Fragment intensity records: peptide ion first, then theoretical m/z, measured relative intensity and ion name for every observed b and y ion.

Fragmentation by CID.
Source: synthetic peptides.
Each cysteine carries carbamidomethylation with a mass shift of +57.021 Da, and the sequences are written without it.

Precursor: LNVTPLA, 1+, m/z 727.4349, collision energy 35
mass:228.134 | h:500 | ann:b2
mass:300.192 | h:9999 | ann:y3
mass:327.203 | h:600 | ann:b3
mass:401.239 | h:2199 | ann:y4
mass:428.250 | h:5097 | ann:b4
mass:500.308 | h:700 | ann:y5
mass:525.303 | h:300 | ann:b5
mass:614.351 | h:400 | ann:y6
mass:638.387 | h:3999 | ann:b6

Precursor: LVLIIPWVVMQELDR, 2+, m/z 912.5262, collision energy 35
mass:326.244 | h:900 | ann:b3
mass:403.230 | h:100 | ann:y3
mass:439.328 | h:1899 | ann:b4
mass:532.273 | h:300 | ann:y4
mass:552.412 | h:2300 | ann:b5
mass:636.824 | h:500 | ann:y10^2+
mass:660.331 | h:400 | ann:y5
mass:693.366 | h:600 | ann:y11^2+
mass:749.908 | h:200 | ann:y12^2+
mass:791.372 | h:600 | ann:y6
mass:806.450 | h:700 | ann:y13^2+
mass:835.544 | h:100 | ann:b7
mass:890.440 | h:1000 | ann:y7
mass:934.612 | h:300 | ann:b8
mass:989.508 | h:200 | ann:y8
mass:1033.681 | h:300 | ann:b9
mass:1164.721 | h:200 | ann:b10
mass:1175.588 | h:100 | ann:y9
mass:1272.641 | h:9999 | ann:y10
mass:1292.780 | h:200 | ann:b11
mass:1385.725 | h:1400 | ann:y11
mass:1498.809 | h:200 | ann:y12
mass:1534.907 | h:100 | ann:b13

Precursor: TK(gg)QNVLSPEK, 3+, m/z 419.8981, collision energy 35
mass:230.624 | h:200 | ann:y4^2+
mass:287.166 | h:700 | ann:y5^2+
mass:293.651 | h:100 | ann:b4^2+
mass:336.700 | h:200 | ann:y6^2+
mass:343.185 | h:7597 | ann:b5^2+
mass:344.193 | h:2300 | ann:b2
mass:373.208 | h:900 | ann:y3
mass:393.721 | h:300 | ann:y7^2+
mass:399.727 | h:2400 | ann:b6^2+
mass:443.243 | h:500 | ann:b7^2+
mass:457.751 | h:200 | ann:y8^2+
mass:460.240 | h:4099 | ann:y4
mass:472.251 | h:200 | ann:b3
mass:556.291 | h:500 | ann:b9^2+
mass:573.324 | h:9999 | ann:y5
mass:578.820 | h:100 | ann:y9^2+
mass:586.294 | h:1600 | ann:b4
mass:685.363 | h:1100 | ann:b5

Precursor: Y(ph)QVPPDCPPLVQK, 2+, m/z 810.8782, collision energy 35
mass:275.171 | h:100 | ann:y2
mass:372.096 | h:1100 | ann:b2
mass:374.240 | h:200 | ann:y3
mass:471.164 | h:1400 | ann:b3
mass:568.217 | h:100 | ann:b4
mass:575.800 | h:9999 | ann:y10^2+
mass:584.377 | h:100 | ann:y5
mass:625.334 | h:1000 | ann:y11^2+
mass:665.269 | h:400 | ann:b5
mass:681.429 | h:700 | ann:y6
mass:689.363 | h:100 | ann:y12^2+
mass:780.296 | h:500 | ann:b6
mass:841.460 | h:600 | ann:y7
mass:940.327 | h:600 | ann:b7
mass:956.487 | h:100 | ann:y8
mass:1037.380 | h:100 | ann:b8
mass:1053.540 | h:500 | ann:y9
mass:1150.593 | h:5600 | ann:y10
mass:1247.517 | h:300 | ann:b10
mass:1249.661 | h:200 | ann:y11
mass:1346.585 | h:400 | ann:b11
mass:1474.644 | h:300 | ann:b12

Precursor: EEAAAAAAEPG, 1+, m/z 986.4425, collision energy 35
mass:543.241 | h:200 | ann:b6
mass:614.278 | h:500 | ann:b7
mass:685.315 | h:1000 | ann:b8
mass:814.358 | h:9999 | ann:b9
mass:911.411 | h:100 | ann:b10

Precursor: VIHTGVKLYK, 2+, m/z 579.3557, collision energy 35
mass:213.160 | h:200 | ann:b2
mass:310.176 | h:500 | ann:y2
mass:350.219 | h:1899 | ann:b3
mass:423.260 | h:600 | ann:y3
mass:424.771 | h:200 | ann:b8^2+
mass:451.266 | h:1100 | ann:b4
mass:473.279 | h:9999 | ann:y8^2+
mass:506.303 | h:700 | ann:b9^2+
mass:508.288 | h:300 | ann:b5
mass:529.821 | h:1700 | ann:y9^2+
mass:551.355 | h:1000 | ann:y4
mass:607.356 | h:500 | ann:b6
mass:650.424 | h:400 | ann:y5
mass:707.445 | h:2300 | ann:y6
mass:735.451 | h:400 | ann:b7
mass:808.493 | h:3999 | ann:y7
mass:848.535 | h:600 | ann:b8
mass:945.552 | h:2099 | ann:y8
mass:1011.599 | h:1700 | ann:b9

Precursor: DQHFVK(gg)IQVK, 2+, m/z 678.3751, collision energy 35
mass:244.093 | h:100 | ann:b2
mass:246.181 | h:400 | ann:y2
mass:374.240 | h:700 | ann:y3
mass:381.152 | h:1700 | ann:b3
mass:487.324 | h:1500 | ann:y4
mass:488.303 | h:300 | ann:y7^2+
mass:491.759 | h:100 | ann:b7^2+
mass:528.220 | h:1600 | ann:b4
mass:555.788 | h:400 | ann:b8^2+
mass:556.832 | h:9999 | ann:y8^2+
mass:605.322 | h:600 | ann:b9^2+
mass:620.862 | h:3798 | ann:y9^2+
mass:627.289 | h:1899 | ann:b5
mass:729.462 | h:3000 | ann:y5
mass:828.530 | h:3999 | ann:y6
mass:869.426 | h:900 | ann:b6
mass:975.599 | h:4099 | ann:y7
mass:982.510 | h:900 | ann:b7
mass:1110.569 | h:500 | ann:b8
mass:1112.657 | h:800 | ann:y8
mass:1209.637 | h:700 | ann:b9

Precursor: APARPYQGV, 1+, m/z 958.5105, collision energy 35
mass:303.166 | h:300 | ann:y3
mass:396.235 | h:9999 | ann:b4
mass:466.230 | h:300 | ann:y4
mass:493.288 | h:400 | ann:b5
mass:563.282 | h:6899 | ann:y5
mass:656.352 | h:1999 | ann:b6
mass:719.383 | h:7797 | ann:y6
mass:784.410 | h:2700 | ann:b7
mass:790.421 | h:6801 | ann:y7
mass:841.432 | h:7201 | ann:b8
mass:887.473 | h:700 | ann:y8